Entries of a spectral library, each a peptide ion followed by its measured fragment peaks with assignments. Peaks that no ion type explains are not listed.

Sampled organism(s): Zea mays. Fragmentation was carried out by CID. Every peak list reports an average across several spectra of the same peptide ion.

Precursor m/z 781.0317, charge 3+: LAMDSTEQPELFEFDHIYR
431.190	277	b(4)
588.315	176	y(4)
719.649	539	y(17)^3
733.347	904	y(11)^2
788.372	212	y(12)-H2O^2
788.866	287	y(12)-NH3^2
797.376	275	y(12)^2
797.877	355	y(12)^2+i
850.406	289	y(6)
861.898	356	y(13)^2
876.370	255	b(8)
912.420	383	y(14)^2
955.938	508	y(15)^2
956.438	659	y(15)^2+i
979.448	251	y(7)
1013.450	752	y(16)^2
1078.970	672	y(17)^2
1079.470	999	y(17)^2+i
1114.491	358	y(18)^2
1126.520	253	y(8)
Chance of being right: 0.99

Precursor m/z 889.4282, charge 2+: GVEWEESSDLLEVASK
286.134	302	b(3)
305.175	541	y(3)
404.243	566	y(4)
444.219	446	a(4)
472.212	518	b(4)
533.285	764	y(5)
573.259	364	a(5)
583.242	215	b(5)-H2O
601.251	978	b(5)
646.370	521	y(6)
702.302	382	a(6)
730.293	879	b(6)
737.845	192	y(13)-H2O^2
746.852	923	y(13)^2
759.449	358	y(7)
811.375	409	y(14)^2
817.325	484	b(7)
874.474	428	y(8)
880.411	358	precursor-H2O^2
961.507	883	y(9)
1019.384	203	b(9)
1048.543	999	y(10)
1177.580	906	y(11)
1306.620	513	y(12)
Chance of being right: 0.99

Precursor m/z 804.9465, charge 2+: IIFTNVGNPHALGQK
227.171	124	b(2)
332.186	137	y(3)
374.238	145	b(3)
445.268	182	y(4)
462.228	117	int FTNV
475.285	115	b(4)
516.305	172	y(5)
567.796	115	y(11)^2
571.312	155	b(5)-H2O
589.324	183	b(5)
618.317	200	y(12)^2
653.362	123	y(6)
660.396	103	a(6)
670.380	66	b(6)-H2O
671.376	99	b(6)-NH3
683.342	173	y(13)-NH3^2
688.393	320	b(6)
691.851	778	y(13)^2
739.878	71	y(14)-NH3^2
745.414	65	b(7)
748.396	198	y(14)^2
750.413	844	y(7)
795.931	173	precursor-H2O^2
796.423	405	precursor-NH3^2
859.457	156	b(8)
864.455	215	y(8)
904.450	97	y(9)-NH3
921.477	999	y(9)
1020.544	313	y(10)
1093.566	95	b(10)
1134.587	229	y(11)
1235.632	169	y(12)
1277.679	101	b(12)
1382.704	141	y(13)
Chance of being right: 0.99

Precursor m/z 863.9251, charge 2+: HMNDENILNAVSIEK
269.100	303	b(2)
276.149	234	y(2)
383.143	151	b(3)
389.232	139	y(3)
476.267	587	y(4)
498.171	344	b(4)
575.335	284	y(5)
576.748	288	b(10)^2
627.212	290	b(5)
646.373	264	y(6)
669.805	222	b(12)^2
717.333	137	b(13)-H2O^2
741.248	329	b(6)
742.242	139	b(6)+i
760.412	511	y(7)
795.393	198	y(14)^2
854.336	707	b(7)
854.912	546	precursor-H2O^2
855.405	999	precursor-NH3^2
873.494	615	y(8)
967.420	351	b(8)
986.577	148	y(9)
1100.615	178	y(10)
1101.603	176	y(10)+i
1152.491	243	b(10)
1229.653	168	y(11)
1458.734	197	y(13)
1459.757	140	y(13)+i
Chance of being right: 0.99